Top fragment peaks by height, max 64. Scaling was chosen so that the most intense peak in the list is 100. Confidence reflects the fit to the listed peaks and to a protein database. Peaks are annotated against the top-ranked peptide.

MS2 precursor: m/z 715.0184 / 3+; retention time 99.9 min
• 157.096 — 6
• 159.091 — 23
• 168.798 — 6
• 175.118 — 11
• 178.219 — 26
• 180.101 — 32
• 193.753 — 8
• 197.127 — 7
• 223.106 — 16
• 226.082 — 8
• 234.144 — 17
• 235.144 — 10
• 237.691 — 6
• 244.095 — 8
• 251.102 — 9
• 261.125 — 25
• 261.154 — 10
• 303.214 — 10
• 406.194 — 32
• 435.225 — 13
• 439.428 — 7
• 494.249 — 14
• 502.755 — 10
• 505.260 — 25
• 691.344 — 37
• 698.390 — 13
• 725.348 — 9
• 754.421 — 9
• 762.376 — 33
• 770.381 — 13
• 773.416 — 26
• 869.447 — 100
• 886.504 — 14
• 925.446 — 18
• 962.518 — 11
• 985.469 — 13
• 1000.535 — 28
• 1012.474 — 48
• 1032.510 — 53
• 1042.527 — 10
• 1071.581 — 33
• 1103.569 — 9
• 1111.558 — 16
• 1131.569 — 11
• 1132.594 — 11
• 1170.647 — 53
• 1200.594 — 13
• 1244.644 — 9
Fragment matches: 234.14 is y2, 406.19 is y4, 505.26 is y5, 691.34 is y6, 762.38 is y7, 925.45 is y8, 1012.47 is y9, 1111.56 is y10, 157.10 is b2, 754.42 is b7, 869.45 is b8, 435.23 is b8++, 1032.51 is b9, 1131.57 is b10, 985.47 is y17-NH3++, 1200.59 is b11-H2O, 223.11 is int(SY-CO), 251.10 is int(SY), 159.09 is imm. W
Suggested sequence: VGLRDVNDYVSYAWVGDSK
Probability: 99%
Calculated monoisotopic mass: 2142.0382 Da | Precursor error: -2.2 ppm | Intensity explained: 53% | Protein's organism: Homo sapiens | Stretches of unproven order: V1-G2, L3-N7, G16-D17, S18-K19

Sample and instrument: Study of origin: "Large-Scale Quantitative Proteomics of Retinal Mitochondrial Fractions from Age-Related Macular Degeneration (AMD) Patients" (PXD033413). The biological source of the sample is Homo sapiens. Sample conditions: material: retinal pigment epithelium, organelle-enriched fraction; clinical group: early AMD (Minnesota Grading System stage 2). The protein sample was treated with trypsin for digestion. The data come from Orbitrap Fusion Lumos.